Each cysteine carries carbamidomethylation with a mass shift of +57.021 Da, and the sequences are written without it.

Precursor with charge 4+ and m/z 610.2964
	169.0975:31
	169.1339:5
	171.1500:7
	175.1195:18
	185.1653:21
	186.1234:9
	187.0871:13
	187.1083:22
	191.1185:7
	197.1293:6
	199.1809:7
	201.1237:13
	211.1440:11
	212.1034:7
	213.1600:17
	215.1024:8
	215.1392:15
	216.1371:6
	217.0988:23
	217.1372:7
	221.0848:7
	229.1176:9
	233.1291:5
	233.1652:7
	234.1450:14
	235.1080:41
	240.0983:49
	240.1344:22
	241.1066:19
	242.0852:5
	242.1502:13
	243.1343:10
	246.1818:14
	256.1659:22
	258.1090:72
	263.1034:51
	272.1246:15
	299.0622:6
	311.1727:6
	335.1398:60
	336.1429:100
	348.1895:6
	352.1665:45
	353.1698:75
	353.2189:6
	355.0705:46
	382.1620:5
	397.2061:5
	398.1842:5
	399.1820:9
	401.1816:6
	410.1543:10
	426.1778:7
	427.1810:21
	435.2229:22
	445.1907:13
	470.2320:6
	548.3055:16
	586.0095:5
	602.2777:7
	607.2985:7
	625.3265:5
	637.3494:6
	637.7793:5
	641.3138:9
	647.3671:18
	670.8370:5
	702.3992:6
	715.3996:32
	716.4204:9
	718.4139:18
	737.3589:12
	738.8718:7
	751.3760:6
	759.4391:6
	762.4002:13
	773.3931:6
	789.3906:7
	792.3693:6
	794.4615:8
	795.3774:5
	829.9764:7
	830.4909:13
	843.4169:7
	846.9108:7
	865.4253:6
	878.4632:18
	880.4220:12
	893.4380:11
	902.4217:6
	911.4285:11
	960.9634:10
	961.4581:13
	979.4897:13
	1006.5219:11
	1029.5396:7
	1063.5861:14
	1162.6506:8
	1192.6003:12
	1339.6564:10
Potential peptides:
1. FDVGVVEN[Deamidated]THFYSSHAVISNSK 0.98
PTMs: deamidation on N8
Formula: C109H160N28O36
Theoretical neutral mass: 2437.1550 Da
Precursor error: +0.6 ppm
Matched intensity: 19%
Bonds covered: 16 of 21
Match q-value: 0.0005
Observed mass: 2437.156 Da
Peaks accounted for: b2 (263.10); a2 (235.11); y4 (435.22); y7 (718.41); y6 (647.37); y5 (548.31); y2 (234.15); y17^2+ isotope (961.46); y11 (1192.60); y16^2+ (911.43); y17^2+ (960.96); y12 (1339.66); y14^2+ (789.39); y15^2+ (846.91); y10 (1029.54); y13^2+ (738.87); y3 (348.19); b14^2+ (792.37); y16-18^2+ (902.42); y2-18 (216.14); b4-18 (401.18)

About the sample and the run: Sampled organism(s): Bombyx mori. Sample details: material: whole animal; time: egg, freshly laid (white); stage: egg. Protease: trypsin. Precursors were fragmented using HCD; instrument: Orbitrap Exploris 480.